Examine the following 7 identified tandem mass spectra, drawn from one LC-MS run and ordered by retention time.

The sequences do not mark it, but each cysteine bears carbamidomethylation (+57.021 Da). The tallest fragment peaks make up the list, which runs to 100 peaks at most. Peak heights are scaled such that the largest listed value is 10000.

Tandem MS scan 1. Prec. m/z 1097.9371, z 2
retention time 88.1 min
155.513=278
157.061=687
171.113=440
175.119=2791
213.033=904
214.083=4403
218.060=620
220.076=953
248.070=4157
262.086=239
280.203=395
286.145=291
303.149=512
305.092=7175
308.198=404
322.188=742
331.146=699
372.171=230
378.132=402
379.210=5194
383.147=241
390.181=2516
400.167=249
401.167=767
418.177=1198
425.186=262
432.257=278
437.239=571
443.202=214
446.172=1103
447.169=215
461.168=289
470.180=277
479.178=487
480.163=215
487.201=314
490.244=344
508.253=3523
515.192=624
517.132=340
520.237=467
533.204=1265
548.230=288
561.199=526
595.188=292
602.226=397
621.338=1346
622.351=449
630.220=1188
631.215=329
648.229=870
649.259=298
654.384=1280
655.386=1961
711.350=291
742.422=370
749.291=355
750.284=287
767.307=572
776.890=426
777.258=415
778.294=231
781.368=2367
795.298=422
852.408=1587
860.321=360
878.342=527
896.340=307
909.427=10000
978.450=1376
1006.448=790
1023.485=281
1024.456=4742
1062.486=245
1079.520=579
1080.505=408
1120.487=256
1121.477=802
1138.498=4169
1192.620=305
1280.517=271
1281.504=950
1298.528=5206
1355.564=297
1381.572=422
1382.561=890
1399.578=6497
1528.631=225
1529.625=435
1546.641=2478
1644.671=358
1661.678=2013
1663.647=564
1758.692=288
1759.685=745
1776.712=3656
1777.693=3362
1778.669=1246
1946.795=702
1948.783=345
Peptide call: SCGIDDFTCNN(deam)GACIEGFR with an M+1 precursor
Chance of being right: 90%
Modifications: deamidation on N11
Formula: C88H132N26O34S3
Theoretical neutral mass: 2192.8561 Da
Peak annotations: 909.43 (y8) | 305.09 (b3) | 1399.58 (y12) | 1298.53 (y11) | 379.21 (y3) | 1024.46 (y9) | 1138.50 (y10) | 248.07 (b2) | 1776.71 (y15) | 508.25 (y4) | 175.12 (y1) | 390.18 (a4) | 1546.64 (y13) | 781.37 (y6) | 1661.68 (y14) | 852.41 (y7) | 621.34 (y5) | 533.20 (b5) | 418.18 (b4) | 630.22 (b6-H2O) | 446.17 (internal-CGID) | 220.08 (a2) | 1281.50 (y11-NH3) | 1382.56 (y12-NH3) | 648.23 (b6) | 1121.48 (y10-NH3) | 1006.45 (y9-H2O) | 401.17 (internal-GIDD) | 1759.69 (y15-NH3) | 322.19 (y2) | 1946.80 (y17) | 331.15 (internal-CGI) | 515.19 (b5-H2O) | 218.06 (internal-CG) | 767.31 (a7) | 878.34 (b8-H2O) | 479.18 (internal-DDFT) | 171.11 (internal-GI) | 1529.63 (y13-NH3) | 795.30 (b7) | 1381.57 (y12-H2O) | 378.13 (internal-DDF) | 490.24 (y4-H2O) | 896.34 (b8) | 1758.69 (y15-H2O) | 1280.52 (y11-H2O) | 1120.49 (y10-H2O) | 400.17 (b4-H2O) | 262.09 (internal-TC) | 1528.63 (y13-H2O)

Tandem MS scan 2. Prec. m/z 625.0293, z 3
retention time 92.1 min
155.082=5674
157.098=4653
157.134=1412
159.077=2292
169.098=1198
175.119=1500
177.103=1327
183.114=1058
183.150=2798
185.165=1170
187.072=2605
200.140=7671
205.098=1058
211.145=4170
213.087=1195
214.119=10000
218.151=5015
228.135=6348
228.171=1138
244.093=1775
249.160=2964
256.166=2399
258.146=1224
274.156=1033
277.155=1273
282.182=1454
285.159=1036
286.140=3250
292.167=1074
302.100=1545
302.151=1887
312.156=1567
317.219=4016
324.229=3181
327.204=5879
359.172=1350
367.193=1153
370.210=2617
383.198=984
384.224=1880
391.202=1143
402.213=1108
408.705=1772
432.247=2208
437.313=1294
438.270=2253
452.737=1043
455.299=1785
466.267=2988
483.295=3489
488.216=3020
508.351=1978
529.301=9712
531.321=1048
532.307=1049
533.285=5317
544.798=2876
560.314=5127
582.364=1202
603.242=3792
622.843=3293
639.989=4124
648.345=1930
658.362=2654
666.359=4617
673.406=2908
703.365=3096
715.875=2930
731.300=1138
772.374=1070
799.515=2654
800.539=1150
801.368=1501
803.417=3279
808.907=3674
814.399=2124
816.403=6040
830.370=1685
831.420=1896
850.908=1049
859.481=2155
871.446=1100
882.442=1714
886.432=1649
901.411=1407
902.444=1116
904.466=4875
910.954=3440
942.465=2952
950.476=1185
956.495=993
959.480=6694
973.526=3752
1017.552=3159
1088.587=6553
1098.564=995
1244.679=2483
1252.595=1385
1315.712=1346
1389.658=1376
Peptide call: YKPLLLAIQQGDVDVAK with an M+2 precursor
Chance of being right: 90%
Modifications: none
Formula: C86H143N21O25
Theoretical neutral mass: 1870.0564 Da
Peak annotations: 200.14 (y2-H2O) | 959.48 (y9) | 218.15 (y2) | 317.22 (y3) | 703.37 (y7) | 942.47 (y9-NH3) | 799.52 (b7) | 432.25 (y4) | 814.40 (y8-NH3) | 831.42 (y8) | 292.17 (b2) | 531.32 (y5) | 274.16 (b2-H2O)

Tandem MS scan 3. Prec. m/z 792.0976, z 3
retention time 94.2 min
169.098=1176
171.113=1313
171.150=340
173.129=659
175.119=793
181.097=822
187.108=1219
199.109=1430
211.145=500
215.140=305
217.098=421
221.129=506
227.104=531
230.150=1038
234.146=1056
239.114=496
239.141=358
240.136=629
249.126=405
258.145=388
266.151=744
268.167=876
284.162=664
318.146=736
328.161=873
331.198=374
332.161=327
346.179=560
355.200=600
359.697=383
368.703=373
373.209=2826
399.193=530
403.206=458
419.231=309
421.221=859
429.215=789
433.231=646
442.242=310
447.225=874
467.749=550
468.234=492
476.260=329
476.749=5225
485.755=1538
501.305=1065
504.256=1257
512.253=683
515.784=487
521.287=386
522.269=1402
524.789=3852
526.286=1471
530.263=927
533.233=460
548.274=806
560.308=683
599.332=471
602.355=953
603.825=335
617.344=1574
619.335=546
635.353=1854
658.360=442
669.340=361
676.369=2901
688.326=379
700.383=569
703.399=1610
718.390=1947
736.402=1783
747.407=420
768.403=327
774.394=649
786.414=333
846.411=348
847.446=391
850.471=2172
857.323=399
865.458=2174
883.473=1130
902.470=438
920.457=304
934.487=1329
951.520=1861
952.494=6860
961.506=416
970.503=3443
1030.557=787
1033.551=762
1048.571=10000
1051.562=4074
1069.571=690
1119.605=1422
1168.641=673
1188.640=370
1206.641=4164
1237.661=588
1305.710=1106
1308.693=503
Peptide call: (ac)-LQHTITFSVVSAPTFTTKPEK
Chance of being right: 90%
Modifications: acetylation on the N-terminus
Formula: C109H172N26O33
Theoretical neutral mass: 2373.2580 Da
Peak annotations: 1048.57 (y9) | 952.49 (b8-H2O) | 476.75 (b8-H2O++) | 1206.64 (y11) | 1051.56 (b9-H2O) | 524.79 (y9++) | 970.50 (b8) | 676.37 (internal-PTFTTK) | 373.21 (y3) | 865.46 (b7-H2O) | 850.47 (y7) | 718.39 (b6-H2O) | 951.52 (y8) | 635.35 (b5) | 736.40 (b6) | 703.40 (y6) | 617.34 (b5-H2O) | 485.76 (b8++) | 526.29 (b9-H2O++) | 199.11 (internal-PT) | 1119.61 (y10) | 522.27 (b4) | 934.49 (y8-NH3) | 171.11 (internal-PT-CO) | 504.26 (b4-H2O) | 187.11 (y3++) | 169.10 (internal-AP) | 883.47 (b7) | 1305.71 (y12) | 501.31 (y4) | 230.15 (internal-TK) | 602.36 (y5) | 447.23 (internal-PTFT) | 421.22 (b3) | 181.10 (internal-PT-H2O) | 548.27 (internal-PTFTT) | 1030.56 (y9-H2O) | 266.15 (b2-H2O) | 1069.57 (b9) | 560.31 (y10++) | 1168.64 (b10) | 284.16 (b2) | 433.23 (b7-H2O++) | 355.20 (y3-H2O) | 1237.66 (b11-H2O) | 346.18 (internal-PTF) | 467.75 (y8-NH3++) | 619.34 (b11-H2O++) | 227.10 (internal-PE) | 221.13 (internal-TF-CO) | 1308.69 (b12-H2O) | 239.11 (internal-HT) | 515.78 (y9-H2O++) | 403.21 (b3-H2O) | 249.13 (internal-TF) | 258.15 (y2-H2O) | 359.70 (b6-H2O++) | 331.20 (internal-TTK) | 368.70 (b6++) | 1188.64 (y11-H2O) | 603.83 (y11++) | 786.41 (precursor-NH3+++) | 476.26 (y8++) | 442.24 (b7++) | 215.14 (internal-TI)

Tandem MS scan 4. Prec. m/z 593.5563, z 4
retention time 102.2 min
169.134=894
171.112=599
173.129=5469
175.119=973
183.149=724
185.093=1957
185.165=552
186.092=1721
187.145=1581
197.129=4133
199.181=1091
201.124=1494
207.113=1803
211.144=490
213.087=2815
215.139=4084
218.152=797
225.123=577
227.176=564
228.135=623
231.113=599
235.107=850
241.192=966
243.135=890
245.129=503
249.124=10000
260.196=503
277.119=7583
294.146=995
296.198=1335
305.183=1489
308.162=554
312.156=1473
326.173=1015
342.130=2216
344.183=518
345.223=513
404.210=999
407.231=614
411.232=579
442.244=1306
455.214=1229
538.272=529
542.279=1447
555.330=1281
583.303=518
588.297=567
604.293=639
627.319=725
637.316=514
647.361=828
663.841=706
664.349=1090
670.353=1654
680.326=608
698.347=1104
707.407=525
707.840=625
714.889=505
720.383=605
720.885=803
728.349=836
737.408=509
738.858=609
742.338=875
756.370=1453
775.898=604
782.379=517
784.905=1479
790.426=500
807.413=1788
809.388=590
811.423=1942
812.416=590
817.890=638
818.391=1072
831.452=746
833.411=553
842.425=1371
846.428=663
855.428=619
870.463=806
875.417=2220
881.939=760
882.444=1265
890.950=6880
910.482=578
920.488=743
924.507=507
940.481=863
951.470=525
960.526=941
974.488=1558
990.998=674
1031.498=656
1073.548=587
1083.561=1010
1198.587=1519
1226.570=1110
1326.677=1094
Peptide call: FEITVPDELKDYLHDIHSAK with an M+1 precursor
Chance of being right: 99%
Modifications: none
Formula: C108H164N26O34
Theoretical neutral mass: 2369.1903 Da
Peak annotations: 249.12 (a2) | 277.12 (b2) | 890.95 (y15++) | 342.13 (internal-PDE) | 807.41 (y7) | 670.35 (y6) | 1198.59 (y10) | 201.12 (y2-NH3) | 305.18 (y3) | 784.91 (y13++) | 312.16 (internal-VPD) | 542.28 (y9++) | 842.43 (y14++) | 442.24 (y4) | 555.33 (y5) | 882.44 (y15-NH3++) | 455.21 (internal-PDEL) | 1326.68 (y11) | 664.35 (y11++ isotope) | 326.17 (internal-EIT-H2O) | 1083.56 (y9) | 404.21 (y7++) | 940.48 (y16++) | 720.89 (y12++ isotope) | 218.15 (y2) | 881.94 (y15-H2O++) | 920.49 (y8) | 627.32 (y16+++) | 663.84 (y11++) | 991.00 (y17++) | 720.38 (y12++) | 775.90 (y13-H2O++) | 833.41 (y14-H2O++) | 344.18 (internal-EIT)

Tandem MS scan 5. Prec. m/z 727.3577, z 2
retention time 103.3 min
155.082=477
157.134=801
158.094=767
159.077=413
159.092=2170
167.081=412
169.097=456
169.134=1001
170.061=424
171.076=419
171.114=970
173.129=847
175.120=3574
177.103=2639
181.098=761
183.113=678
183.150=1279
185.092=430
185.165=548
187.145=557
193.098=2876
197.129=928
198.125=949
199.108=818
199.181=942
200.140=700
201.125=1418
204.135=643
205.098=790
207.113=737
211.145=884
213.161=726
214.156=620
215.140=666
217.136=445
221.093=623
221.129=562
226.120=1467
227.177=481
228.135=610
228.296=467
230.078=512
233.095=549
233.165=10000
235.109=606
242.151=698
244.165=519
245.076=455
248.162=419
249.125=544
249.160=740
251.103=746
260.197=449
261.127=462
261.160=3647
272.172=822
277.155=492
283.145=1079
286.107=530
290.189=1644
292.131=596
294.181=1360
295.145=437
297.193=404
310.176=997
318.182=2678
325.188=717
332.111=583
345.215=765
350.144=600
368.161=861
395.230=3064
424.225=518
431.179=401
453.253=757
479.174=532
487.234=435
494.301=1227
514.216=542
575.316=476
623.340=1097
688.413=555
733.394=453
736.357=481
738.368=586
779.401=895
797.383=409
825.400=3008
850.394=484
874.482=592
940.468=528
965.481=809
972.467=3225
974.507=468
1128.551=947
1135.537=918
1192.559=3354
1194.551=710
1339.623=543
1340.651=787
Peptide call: LFGYFSDEVTFK with an M+1 precursor
Chance of being right: 99%
Modifications: none
Formula: C71H97N13O20
Theoretical neutral mass: 1451.6973 Da
Peak annotations: 233.17 (a2) | 261.16 (b2) | 1192.56 (y10) | 972.47 (y8) | 395.23 (y3) | 825.40 (y7) | 318.18 (b3) | 290.19 (a3) | 294.18 (y2) | 494.30 (y4) | 623.34 (y5) | 1135.54 (y9) | 368.16 (internal-FGY) | 738.37 (y6) | 332.11 (internal-SDE) | 1339.62 (y11) | 277.16 (y2-NH3) | 431.18 (internal-SDEV)

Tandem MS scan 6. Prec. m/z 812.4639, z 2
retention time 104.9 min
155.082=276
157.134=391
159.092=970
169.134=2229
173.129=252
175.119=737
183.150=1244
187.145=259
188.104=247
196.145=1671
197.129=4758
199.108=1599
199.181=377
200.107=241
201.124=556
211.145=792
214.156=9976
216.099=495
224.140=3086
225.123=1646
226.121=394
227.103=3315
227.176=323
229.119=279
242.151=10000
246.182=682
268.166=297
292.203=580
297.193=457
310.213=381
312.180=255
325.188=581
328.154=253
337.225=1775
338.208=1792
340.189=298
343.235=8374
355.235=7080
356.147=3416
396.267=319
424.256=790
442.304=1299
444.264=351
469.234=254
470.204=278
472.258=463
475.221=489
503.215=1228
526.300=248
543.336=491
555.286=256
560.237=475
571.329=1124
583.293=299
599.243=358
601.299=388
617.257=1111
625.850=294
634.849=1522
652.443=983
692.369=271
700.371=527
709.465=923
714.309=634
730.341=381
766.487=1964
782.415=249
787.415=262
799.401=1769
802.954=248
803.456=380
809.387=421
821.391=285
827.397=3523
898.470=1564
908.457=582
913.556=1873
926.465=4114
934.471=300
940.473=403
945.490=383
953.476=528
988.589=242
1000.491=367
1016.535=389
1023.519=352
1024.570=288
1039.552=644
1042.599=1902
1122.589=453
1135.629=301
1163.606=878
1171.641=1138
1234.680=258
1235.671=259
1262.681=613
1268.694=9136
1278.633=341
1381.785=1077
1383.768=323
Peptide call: QLLPEEFGGPIVPVK with an M+1 precursor
Chance of being right: 99%
Modifications: none
Formula: C77H123N17O21
Theoretical neutral mass: 1621.9079 Da
Peak annotations: 242.15 (b2) | 214.16 (a2) | 1268.69 (y12) | 343.24 (y3) | 355.24 (b3) | 197.13 (internal-VP) | 356.15 (internal-PEE) | 227.10 (internal-PE) | 224.14 (b2-H2O) | 169.13 (internal-VP-CO) | 766.49 (y8) | 1042.60 (y10) | 913.56 (y9) | 338.21 (b3-NH3) | 337.23 (b3-H2O) | 225.12 (b2-NH3) | 199.11 (internal-PE-CO) | 634.85 (y12++) | 442.30 (y4) | 183.15 (internal-LP-CO) | 503.22 (internal-PEEF) | 1171.64 (y11) | 617.26 (internal-PEEFGG) | 1381.79 (y13) | 652.44 (y6) | 709.47 (y7) | 1163.61 (b11-H2O) | 211.15 (internal-LP) | 246.18 (y2) | 1262.68 (b12-H2O) | 325.19 (internal-GGPI) | 953.48 (b9-H2O) | 560.24 (internal-PEEFG) | 310.21 (internal-PIV) | 803.46 (precursor-NH3++) | 199.18 (internal-LL-CO) | 227.18 (internal-LL) | 340.19 (internal-LPE) | 268.17 (internal-GPI) | 625.85 (y12-H2O++) | 155.08 (internal-GP) | 692.37 (b6-H2O) | 469.23 (internal-LPEE) | 802.95 (precursor-H2O++)

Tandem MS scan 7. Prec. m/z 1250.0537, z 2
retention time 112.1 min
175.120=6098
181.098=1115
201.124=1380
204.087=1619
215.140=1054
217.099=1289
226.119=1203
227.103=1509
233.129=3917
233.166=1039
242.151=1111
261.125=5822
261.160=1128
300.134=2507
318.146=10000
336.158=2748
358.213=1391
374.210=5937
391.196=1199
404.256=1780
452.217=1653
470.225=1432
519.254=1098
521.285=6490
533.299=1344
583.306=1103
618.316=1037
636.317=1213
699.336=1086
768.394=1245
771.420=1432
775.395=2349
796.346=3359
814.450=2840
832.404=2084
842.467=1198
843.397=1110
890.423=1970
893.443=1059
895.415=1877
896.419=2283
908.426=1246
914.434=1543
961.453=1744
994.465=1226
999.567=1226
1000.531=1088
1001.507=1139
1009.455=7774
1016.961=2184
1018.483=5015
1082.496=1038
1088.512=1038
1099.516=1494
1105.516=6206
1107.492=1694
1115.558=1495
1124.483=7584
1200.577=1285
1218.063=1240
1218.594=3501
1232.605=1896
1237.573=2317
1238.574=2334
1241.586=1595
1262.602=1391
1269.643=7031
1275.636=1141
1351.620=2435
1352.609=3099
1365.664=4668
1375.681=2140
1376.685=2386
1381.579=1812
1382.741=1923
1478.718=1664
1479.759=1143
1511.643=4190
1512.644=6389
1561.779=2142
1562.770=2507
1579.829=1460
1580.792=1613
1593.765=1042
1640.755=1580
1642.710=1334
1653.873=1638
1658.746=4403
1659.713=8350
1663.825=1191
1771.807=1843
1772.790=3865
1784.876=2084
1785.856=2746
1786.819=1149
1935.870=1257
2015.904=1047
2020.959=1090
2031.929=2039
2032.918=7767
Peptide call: FSTMPYLFCNLN(deam)NVCDFAQR with an M+1 precursor
Chance of being right: 90%
Modifications: deamidation on N12
Formula: C110H160N28O33S3
Theoretical neutral mass: 2497.0865 Da
Peak annotations: 318.15 (b3-H2O) | 1009.46 (y8) | 2032.92 (y16 isotope) | 1124.48 (y9) | 521.29 (y4) | 1512.64 (y12 isotope) | 175.12 (y1) | 374.21 (y3) | 1658.75 (y13) | 1511.64 (y12) | 796.35 (y6) | 336.16 (b3) | 1351.62 (y11) | 1238.57 (y10 isotope) | 1237.57 (y10) | 896.42 (y7 isotope) | 2031.93 (y16) | 895.42 (y7) | 1771.81 (y14) | 217.10 (b2-H2O) | 636.32 (y5) | 618.32 (y5-H2O)

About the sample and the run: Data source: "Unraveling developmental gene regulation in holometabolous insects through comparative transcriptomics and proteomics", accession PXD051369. Species: Bombyx mori. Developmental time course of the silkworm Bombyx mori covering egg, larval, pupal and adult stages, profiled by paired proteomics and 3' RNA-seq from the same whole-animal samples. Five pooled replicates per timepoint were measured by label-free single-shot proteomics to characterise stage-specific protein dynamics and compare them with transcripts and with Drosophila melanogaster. Sample details: material: whole animal; time: pupa, day 3 post-pupation; stage: pupa. Protease used: trypsin. The peptide ions were fragmented by HCD; the mass spectrometer was Orbitrap Exploris 480.